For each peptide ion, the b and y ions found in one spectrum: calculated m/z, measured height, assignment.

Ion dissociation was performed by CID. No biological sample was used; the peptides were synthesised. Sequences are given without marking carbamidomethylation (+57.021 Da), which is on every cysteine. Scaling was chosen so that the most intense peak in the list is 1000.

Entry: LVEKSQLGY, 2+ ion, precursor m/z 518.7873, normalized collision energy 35
m/z: 182.081 Int.: 270 y1
m/z: 213.160 Int.: 315 b2
m/z: 239.103 Int.: 420 y2
m/z: 279.168 Int.: 2 b5 2+
m/z: 342.202 Int.: 68 b3
m/z: 343.198 Int.: 17 b6 2+
m/z: 348.190 Int.: 455 y6 2+
m/z: 352.187 Int.: 60 y3
m/z: 412.711 Int.: 14 y7 2+
m/z: 428.250 Int.: 156 b8 2+
m/z: 462.245 Int.: 59 y8 2+
m/z: 470.297 Int.: 59 b4
m/z: 480.245 Int.: 5 y4
m/z: 557.329 Int.: 23 b5
m/z: 567.277 Int.: 46 y5
m/z: 685.388 Int.: 101 b6
m/z: 695.372 Int.: 132 y6
m/z: 798.472 Int.: 472 b7
m/z: 824.415 Int.: 1000 y7
m/z: 855.493 Int.: 372 b8
m/z: 923.483 Int.: 148 y8

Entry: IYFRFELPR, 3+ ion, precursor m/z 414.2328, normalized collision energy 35
m/z: 175.119 Int.: 1 y1
m/z: 193.132 Int.: 1 y3 2+
m/z: 257.653 Int.: 1 y4 2+
m/z: 272.172 Int.: 16 y2
m/z: 277.155 Int.: 155 b2
m/z: 290.666 Int.: 8 b4 2+
m/z: 331.187 Int.: 1 y5 2+
m/z: 364.200 Int.: 2 b5 2+
m/z: 385.256 Int.: 20 y3
m/z: 409.238 Int.: 13 y6 2+
m/z: 424.223 Int.: 1 b3
m/z: 428.721 Int.: 8 b6 2+
m/z: 482.772 Int.: 1000 y7 2+
m/z: 514.298 Int.: 4 y4
m/z: 533.790 Int.: 1 b8 2+
m/z: 564.303 Int.: 637 y8 2+
m/z: 580.324 Int.: 6 b4
m/z: 661.367 Int.: 3 y5
m/z: 727.393 Int.: 1 b5
m/z: 856.435 Int.: 3 b6
m/z: 969.519 Int.: 1 b7

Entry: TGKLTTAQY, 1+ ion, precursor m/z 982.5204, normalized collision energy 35
m/z: 287.171 Int.: 12 b3
m/z: 310.140 Int.: 7 y2
m/z: 381.177 Int.: 19 y3
m/z: 400.255 Int.: 97 b4
m/z: 482.225 Int.: 7 y4
m/z: 501.303 Int.: 193 b5
m/z: 583.272 Int.: 90 y5
m/z: 602.351 Int.: 282 b6
m/z: 673.388 Int.: 787 b7
m/z: 696.356 Int.: 75 y6
m/z: 801.446 Int.: 1000 b8
m/z: 824.451 Int.: 161 y7
m/z: 881.473 Int.: 12 y8

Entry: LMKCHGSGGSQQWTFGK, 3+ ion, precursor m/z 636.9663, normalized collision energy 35
m/z: 187.117 Int.: 4 b3 2+
m/z: 204.134 Int.: 72 y2
m/z: 245.132 Int.: 88 b2
m/z: 335.662 Int.: 39 b5 2+
m/z: 351.203 Int.: 194 y3
m/z: 364.173 Int.: 51 b6 2+
m/z: 373.227 Int.: 29 b3
m/z: 383.698 Int.: 19 y6 2+
m/z: 407.689 Int.: 66 b7 2+
m/z: 436.199 Int.: 66 b8 2+
m/z: 447.727 Int.: 64 y7 2+
m/z: 452.250 Int.: 264 y4
m/z: 464.710 Int.: 90 b9 2+
m/z: 491.243 Int.: 43 y8 2+
m/z: 508.226 Int.: 197 b10 2+
m/z: 519.754 Int.: 45 y9 2+
m/z: 533.257 Int.: 65 b4
m/z: 548.265 Int.: 72 y10 2+
m/z: 620.291 Int.: 259 y12 2+
m/z: 638.330 Int.: 12 y5
m/z: 670.316 Int.: 151 b5
m/z: 688.821 Int.: 56 y13 2+
m/z: 727.338 Int.: 75 b6
m/z: 729.324 Int.: 109 b13 2+
m/z: 766.388 Int.: 248 y6
m/z: 768.836 Int.: 143 y14 2+
m/z: 779.848 Int.: 206 b14 2+
m/z: 814.370 Int.: 106 b7
m/z: 832.884 Int.: 1000 y15 2+
m/z: 853.382 Int.: 229 b15 2+
m/z: 881.893 Int.: 75 b16 2+
m/z: 894.447 Int.: 105 y7
m/z: 898.404 Int.: 142 y16 2+
m/z: 928.413 Int.: 27 b9
m/z: 981.479 Int.: 70 y8
m/z: 1015.445 Int.: 65 b10
m/z: 1038.500 Int.: 51 y9
m/z: 1095.522 Int.: 82 y10
m/z: 1143.503 Int.: 8 b11
m/z: 1182.554 Int.: 36 y11
m/z: 1239.575 Int.: 48 y12
m/z: 1271.562 Int.: 7 b12
m/z: 1376.634 Int.: 9 y13

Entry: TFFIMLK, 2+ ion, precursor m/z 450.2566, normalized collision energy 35
m/z: 147.113 Int.: 6 y1
m/z: 249.123 Int.: 308 b2
m/z: 252.664 Int.: 1 y4 2+
m/z: 260.197 Int.: 11 y2
m/z: 326.199 Int.: 6 y5 2+
m/z: 391.237 Int.: 24 y3
m/z: 396.192 Int.: 40 b3
m/z: 399.733 Int.: 15 y6 2+
m/z: 504.321 Int.: 64 y4
m/z: 509.276 Int.: 9 b4
m/z: 640.316 Int.: 10 b5
m/z: 651.390 Int.: 1000 y5
m/z: 753.400 Int.: 14 b6
m/z: 798.458 Int.: 16 y6

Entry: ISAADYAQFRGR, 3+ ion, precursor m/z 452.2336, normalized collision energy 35
m/z: 175.119 Int.: 5 y1
m/z: 194.624 Int.: 1 y3 2+
m/z: 201.123 Int.: 133 b2
m/z: 232.140 Int.: 2 y2
m/z: 268.159 Int.: 3 y4 2+
m/z: 272.160 Int.: 11 b3
m/z: 332.188 Int.: 7 y5 2+
m/z: 343.198 Int.: 62 b4
m/z: 367.706 Int.: 26 y6 2+
m/z: 388.242 Int.: 4 y3
m/z: 449.238 Int.: 1 y7 2+
m/z: 458.225 Int.: 3 b5
m/z: 506.752 Int.: 139 y8 2+
m/z: 535.310 Int.: 3 y4
m/z: 542.270 Int.: 173 y9 2+
m/z: 562.280 Int.: 2 b10 2+
m/z: 577.789 Int.: 1000 y10 2+
m/z: 590.791 Int.: 2 b11 2+
m/z: 621.288 Int.: 632 b6
m/z: 621.305 Int.: 632 y11 2+
m/z: 663.369 Int.: 1 y5
m/z: 692.325 Int.: 3 b7
m/z: 734.406 Int.: 1 y6
m/z: 820.384 Int.: 1 b8
m/z: 897.469 Int.: 1 y7
m/z: 967.452 Int.: 1 b9
m/z: 1012.496 Int.: 1 y8

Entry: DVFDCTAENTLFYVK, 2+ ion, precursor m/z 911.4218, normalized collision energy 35
m/z: 362.171 Int.: 51 b3
m/z: 409.245 Int.: 428 y3
m/z: 477.198 Int.: 162 b4
m/z: 507.269 Int.: 4 y8 2+
m/z: 556.313 Int.: 519 y4
m/z: 593.311 Int.: 19 y10 2+
m/z: 637.229 Int.: 113 b5
m/z: 669.397 Int.: 163 y5
m/z: 673.326 Int.: 141 y11 2+
m/z: 738.276 Int.: 281 b6
m/z: 770.445 Int.: 159 y6
m/z: 809.313 Int.: 294 b7
m/z: 884.488 Int.: 590 y7
m/z: 938.356 Int.: 184 b8
m/z: 1013.530 Int.: 716 y8
m/z: 1052.399 Int.: 88 b9
m/z: 1084.567 Int.: 1000 y9
m/z: 1153.447 Int.: 93 b10
m/z: 1185.615 Int.: 505 y10
m/z: 1266.531 Int.: 272 b11
m/z: 1345.646 Int.: 365 y11
m/z: 1413.599 Int.: 374 b12
m/z: 1460.673 Int.: 263 y12
m/z: 1576.662 Int.: 164 b13
m/z: 1607.741 Int.: 40 y13
m/z: 1675.731 Int.: 267 b14

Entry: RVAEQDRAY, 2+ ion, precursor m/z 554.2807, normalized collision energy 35
m/z: 182.081 Int.: 63 y1
m/z: 253.118 Int.: 44 y2
m/z: 256.177 Int.: 33 b2
m/z: 262.627 Int.: 1 y4 2+
m/z: 327.214 Int.: 87 b3
m/z: 350.175 Int.: 8 b6 2+
m/z: 391.177 Int.: 9 y6 2+
m/z: 409.219 Int.: 899 y3
m/z: 426.696 Int.: 1 y7 2+
m/z: 428.225 Int.: 611 b7 2+
m/z: 456.257 Int.: 322 b4
m/z: 463.744 Int.: 288 b8 2+
m/z: 476.230 Int.: 2 y8 2+
m/z: 584.315 Int.: 133 b5
m/z: 652.305 Int.: 242 y5
m/z: 699.342 Int.: 1000 b6
m/z: 781.348 Int.: 47 y6
m/z: 852.385 Int.: 198 y7
m/z: 926.480 Int.: 1 b8
m/z: 951.453 Int.: 181 y8